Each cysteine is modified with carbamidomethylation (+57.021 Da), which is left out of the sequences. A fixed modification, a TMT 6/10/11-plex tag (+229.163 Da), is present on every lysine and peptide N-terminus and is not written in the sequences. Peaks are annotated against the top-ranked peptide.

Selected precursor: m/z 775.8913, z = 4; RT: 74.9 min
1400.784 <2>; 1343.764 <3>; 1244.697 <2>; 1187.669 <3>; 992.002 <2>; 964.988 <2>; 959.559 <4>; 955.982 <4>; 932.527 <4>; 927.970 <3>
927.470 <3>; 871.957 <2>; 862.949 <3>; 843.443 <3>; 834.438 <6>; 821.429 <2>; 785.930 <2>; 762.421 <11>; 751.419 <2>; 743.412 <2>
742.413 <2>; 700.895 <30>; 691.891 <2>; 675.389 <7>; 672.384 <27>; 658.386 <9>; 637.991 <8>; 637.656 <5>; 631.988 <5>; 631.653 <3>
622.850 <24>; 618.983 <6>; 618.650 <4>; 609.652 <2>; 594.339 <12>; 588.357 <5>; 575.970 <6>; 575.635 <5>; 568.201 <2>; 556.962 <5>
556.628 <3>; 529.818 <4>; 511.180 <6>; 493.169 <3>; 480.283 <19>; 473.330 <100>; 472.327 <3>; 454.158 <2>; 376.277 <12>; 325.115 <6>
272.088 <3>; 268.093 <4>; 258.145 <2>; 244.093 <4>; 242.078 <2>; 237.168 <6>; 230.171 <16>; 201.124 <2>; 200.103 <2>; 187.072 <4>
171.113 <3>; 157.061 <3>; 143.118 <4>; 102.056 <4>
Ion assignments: 376.28 (y1), 473.33 (y2), 237.17 (y2++), 588.36 (y3), 675.39 (y4), 762.42 (y5), 932.53 (y7), 959.56 (b4), 480.28 (b4++), 529.82 (b5++), 1187.67 (b6), 594.34 (b6++), 1244.70 (b7), 622.85 (b7++), 1343.76 (b8), 672.38 (b8++), 1400.78 (b9), 700.90 (b9++), 751.42 (b10++), 691.89 (b9-H2O++), 742.41 (b10-H2O++), 785.93 (b11-H3PO4++), 843.44 (b12-H3PO4++), 871.96 (b13-H3PO4++), 964.99 (b15-H3PO4++), 143.12 (int. GL-CO), 171.11 (int. GL), 187.07 (int. EG), 200.10 (int. GAA), 201.12 (int. LS), 244.09 (int. GEG), 258.15 (int. VGT), 102.06 (imm. E), 230.17 (intact tag)
Likeliest peptide: QKEDVEGVGTS[+79.9663]DGEGAAGLSSDPK
Posterior probability: 60%
Other contenders: QKEDVEGVGT[+79.9663]SDGEGAAGLSSDPK (confidence 40%)
From protein: Anaphase-promoting complex subunit CDC26 (Cdc26, Q99JP4)
Position in protein: 32-55
Protein's organism: Mus musculus
Measured neutral mass: 3099.536 Da

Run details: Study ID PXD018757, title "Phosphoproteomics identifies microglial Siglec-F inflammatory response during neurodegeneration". The biological source of the sample is Mus musculus. Experimental condition: method: TMT labelled, phosphopeptide enrichment, LC-MS/MS. Protease used: trypsin. Fragment ions were generated by HCD.